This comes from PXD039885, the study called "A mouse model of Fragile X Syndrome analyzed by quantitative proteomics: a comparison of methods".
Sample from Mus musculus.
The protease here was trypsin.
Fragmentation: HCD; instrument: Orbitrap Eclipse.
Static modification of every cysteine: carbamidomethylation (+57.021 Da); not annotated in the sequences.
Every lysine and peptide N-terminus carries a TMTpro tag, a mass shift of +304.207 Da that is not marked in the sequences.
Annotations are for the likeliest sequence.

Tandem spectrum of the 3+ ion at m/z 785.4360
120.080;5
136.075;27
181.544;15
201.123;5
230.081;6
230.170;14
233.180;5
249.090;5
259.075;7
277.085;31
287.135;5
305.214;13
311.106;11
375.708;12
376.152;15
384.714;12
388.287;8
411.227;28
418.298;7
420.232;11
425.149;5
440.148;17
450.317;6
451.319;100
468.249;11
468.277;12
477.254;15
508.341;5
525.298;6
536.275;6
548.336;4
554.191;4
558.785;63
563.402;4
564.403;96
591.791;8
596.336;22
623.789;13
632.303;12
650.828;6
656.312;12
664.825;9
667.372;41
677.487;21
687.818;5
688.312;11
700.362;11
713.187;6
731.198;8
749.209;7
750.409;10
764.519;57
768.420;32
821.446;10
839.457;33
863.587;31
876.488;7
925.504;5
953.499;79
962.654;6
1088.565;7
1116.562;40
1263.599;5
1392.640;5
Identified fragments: 136.08 = imm. Y, 201.12 = internal-SL, 249.09 = internal-M[Oxidation]E-CO, 259.08 = internal-M[Oxidation]E-H2O, 277.09 = internal-M[Oxidation]E, 287.14 = internal-TAN, 305.21 = cleaved tag, 311.11 = internal-YM[Oxidation], 376.15 = internal-M[Oxidation]EV, 425.15 = internal-NYM[Oxidation], 440.15 = internal-YM[Oxidation]E, 451.32 = y1, 468.28 = b1, 525.30 = b2, 554.19 = internal-NYM[Oxidation]E, 564.40 = y2, 596.34 = b3, 667.37 = b4, 677.49 = y3, 750.41 = b5-H2O, 764.52 = y4, 768.42 = b5, 821.45 = b6-H2O, 839.46 = b6, 863.59 = y5, 925.50 = a7, 953.50 = b7, 962.65 = y6, 1088.57 = a8, 1116.56 = b8, 1263.60 = b9, 1392.64 = b10
Top candidate: YGAATANYM[Oxidation]EVVSLLK - very high
Chemical formula: C94[13C]14H174N20[15N]4O31S | Error: +0.6 ppm | Cleavages seen: 15 of 15 | From protein: Glycerol-3-phosphate dehydrogenase, mitochondrial (Gpd2, Q64521) | Protein's organism: Mus musculus | Measured neutral mass: 2353.286 Da